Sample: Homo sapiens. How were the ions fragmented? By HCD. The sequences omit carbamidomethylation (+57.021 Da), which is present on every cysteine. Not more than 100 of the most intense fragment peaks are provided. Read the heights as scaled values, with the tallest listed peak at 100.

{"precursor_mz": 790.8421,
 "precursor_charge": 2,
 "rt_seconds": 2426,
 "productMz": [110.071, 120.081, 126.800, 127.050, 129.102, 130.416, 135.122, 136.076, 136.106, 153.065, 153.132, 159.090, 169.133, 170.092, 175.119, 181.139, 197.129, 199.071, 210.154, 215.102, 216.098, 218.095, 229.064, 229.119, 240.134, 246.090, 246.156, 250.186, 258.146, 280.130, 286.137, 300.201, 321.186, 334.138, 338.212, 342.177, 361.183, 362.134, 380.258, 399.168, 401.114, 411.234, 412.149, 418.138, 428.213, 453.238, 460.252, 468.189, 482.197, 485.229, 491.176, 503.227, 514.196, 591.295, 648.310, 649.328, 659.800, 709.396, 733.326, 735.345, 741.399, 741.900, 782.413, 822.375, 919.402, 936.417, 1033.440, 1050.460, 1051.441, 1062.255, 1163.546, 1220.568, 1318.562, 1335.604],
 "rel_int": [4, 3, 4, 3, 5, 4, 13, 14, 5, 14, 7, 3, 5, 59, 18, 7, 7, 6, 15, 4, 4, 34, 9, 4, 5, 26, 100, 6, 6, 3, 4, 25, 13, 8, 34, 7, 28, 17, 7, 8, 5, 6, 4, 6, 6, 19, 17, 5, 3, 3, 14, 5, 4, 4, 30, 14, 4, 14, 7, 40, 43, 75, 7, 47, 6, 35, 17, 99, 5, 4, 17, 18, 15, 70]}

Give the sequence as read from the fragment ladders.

The precursor appears at m/z 790.8421 with charge 2+; its neutral mass is 1579.670 Da.

The y ladder begins at 19.018 (water plus a proton) and is read from the C-terminus:
y1 175.119: +156.101 = R
y2 246.156: +71.037 = A
y3 361.183: +115.027 = D
y4 460.252: +99.069 = V
y5 591.295: +131.043 = M
y6 648.310: +57.015 = G
y7 735.345: +87.035 = S
y8 822.375: +87.030 = S
y9 936.417: +114.042 = N
y10 1050.460: +114.043 = N
y11 1163.546: +113.086 = L/I
y12 1220.568: +57.022 = G
y13 1335.604: +115.036 = a mass that would fit D
Step from the final y ion to the whole peptide (MH+): 245.07 = a gap that could be M + N

b ions read from the N-terminal end; the starting point is a proton (1.007):
b2 246.090: +245.083 = a gap that could be M + N
b4 418.138: +172.048 = a gap that could be D + G

So far the sequence reads [245.083][115.036]GLNNSSGMVDAR, with masses in place of the unread parts. Mass does not tell L from I, so L stands for either.

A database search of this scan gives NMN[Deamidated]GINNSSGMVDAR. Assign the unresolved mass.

NM weighs 245.083, for the gap of 245.083.
N[Deamidated] weighs 115.027, for the gap of 115.036.
Whole peptide: calculated 1579.672 Da, measured 1579.670.

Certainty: confident
Explained peaks: 175.119 = y1, 215.102 = int VD, 218.095 = a2, 229.064 = b2-NH3, 246.090 = b2, 246.156 = y2, 286.137 = int N[Deamidated]GI, 342.177 = int INN, 361.183 = y3, 401.114 = b4-NH3, 418.138 = b4, 460.252 = y4, 514.196 = b5-NH3, 591.295 = y5, 648.310 = y6, 735.345 = y7, 822.375 = y8, 919.402 = y9-NH3, 936.417 = y9, 1033.440 = y10-NH3, 1050.460 = y10, 1163.546 = y11, 1220.568 = y12, 1318.562 = y13-NH3, 1335.604 = y13